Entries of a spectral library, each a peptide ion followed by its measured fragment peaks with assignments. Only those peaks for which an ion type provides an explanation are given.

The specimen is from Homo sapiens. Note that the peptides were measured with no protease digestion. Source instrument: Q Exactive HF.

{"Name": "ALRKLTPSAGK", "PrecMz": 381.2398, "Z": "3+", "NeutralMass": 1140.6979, "m_z": [129.102, 130.087, 147.113, 157.134, 204.135, 275.172, 341.231, 362.204, 459.257, 469.326, 499.337, 554.416, 560.305, 564.399, 582.410, 655.464, 665.448, 683.458, 1141.709], "y": [42.2, 9.1, 14.1, 9.1, 17.4, 18.7, 11.4, 32.4, 100.0, 17.7, 9.0, 41.8, 9.0, 39.9, 31.1, 44.0, 25.5, 13.3, 12.6], "annotation": ["y1-H2O", "y1-NH3", "y1", "a2", "y2", "y3", "b3", "y4", "y5", "b4", "internal RKLT", "a5", "y6", "b5-H2O", "b5", "a6", "b6-H2O", "b6", "parent"]}
Match probability: 99%

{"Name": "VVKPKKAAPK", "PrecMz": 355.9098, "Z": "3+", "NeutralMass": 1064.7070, "m_z": [129.102, 147.113, 171.150, 226.156, 244.166, 315.203, 386.241, 425.288, 483.828, 496.326, 514.336, 642.431, 739.484, 867.581], "y": [67.6, 7.4, 15.0, 25.6, 18.0, 7.4, 7.0, 9.8, 7.9, 14.6, 14.4, 7.9, 100.0, 22.6], "annotation": ["y1-H2O", "y1", "a2", "y2-H2O", "y2", "y3", "y4", "internal PKKA", "y9++", "internal PKKAA", "y5", "y6", "y7", "y8"]}
Match probability: 99%